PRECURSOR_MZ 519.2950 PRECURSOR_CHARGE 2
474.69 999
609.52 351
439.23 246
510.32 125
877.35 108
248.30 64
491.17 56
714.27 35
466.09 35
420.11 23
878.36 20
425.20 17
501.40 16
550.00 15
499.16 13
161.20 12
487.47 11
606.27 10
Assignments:
m/z 714.27: b5
m/z 877.35: b6
m/z 420.11: y4-18
m/z 510.32: precursor-18(2+)
m/z 878.36: b6 iso1
Shortlist:
  [TMT6plex]-VGLTNYAA (prob. 0.80)
Observed mass: 1036.575 Da

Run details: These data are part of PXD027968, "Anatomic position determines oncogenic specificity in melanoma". The sample was obtained from Homo sapiens. Conditions of this sample: strain: WM3918; material: melanoma cells; genotype: CRKL overexpression; extract: anti-V5 immunoprecipitation; multiplexed groups: V5-tagged CRKL bait (6 replicates) and untagged CRKL control (5 replicates). Protein cleavage by trypsin. Data were collected with CID fragmentation on Orbitrap Fusion Lumos. Fragment tolerance: 0.5 m/z.